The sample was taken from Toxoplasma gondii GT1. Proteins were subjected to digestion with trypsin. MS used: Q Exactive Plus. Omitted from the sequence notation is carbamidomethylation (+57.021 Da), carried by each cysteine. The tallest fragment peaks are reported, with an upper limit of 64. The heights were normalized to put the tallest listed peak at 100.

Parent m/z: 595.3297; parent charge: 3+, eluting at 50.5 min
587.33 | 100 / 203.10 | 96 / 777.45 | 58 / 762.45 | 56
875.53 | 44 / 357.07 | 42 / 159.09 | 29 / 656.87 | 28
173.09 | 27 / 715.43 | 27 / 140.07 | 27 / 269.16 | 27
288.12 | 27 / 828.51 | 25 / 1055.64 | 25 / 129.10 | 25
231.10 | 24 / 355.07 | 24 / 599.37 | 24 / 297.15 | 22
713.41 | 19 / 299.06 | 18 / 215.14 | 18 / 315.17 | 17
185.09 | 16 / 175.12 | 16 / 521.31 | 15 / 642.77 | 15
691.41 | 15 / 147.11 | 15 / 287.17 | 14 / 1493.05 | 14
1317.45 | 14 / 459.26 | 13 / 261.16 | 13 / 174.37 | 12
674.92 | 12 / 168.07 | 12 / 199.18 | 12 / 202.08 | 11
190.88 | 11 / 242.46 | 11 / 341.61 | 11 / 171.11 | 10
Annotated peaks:
175.12	y1 +R
587.33	y5
715.43	y6 +K
828.51	y7 +L
1055.64	y9 +NL
599.37	y11++ +AA
656.87	y12++ +D
713.41	y13++ +L
777.45	y15++ +GA
231.10	b2 +TE
288.12	b3 +G
203.10	a2
Likeliest peptide: TEGALDAANLLKPMLAR
Conf.: very high, 99%
Other possibilities: none found
Modifications: none | Elemental formula: C77H134N22O24S | Calculated mass: 1782.9662 Da | Bonds covered: 10 of 16 | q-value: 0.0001 | Source protein: Putative heat shock protein 101 (TGGT1_257990, S7UZ38) | Organism: Toxoplasma gondii | Measured neutral mass: 1782.967 Da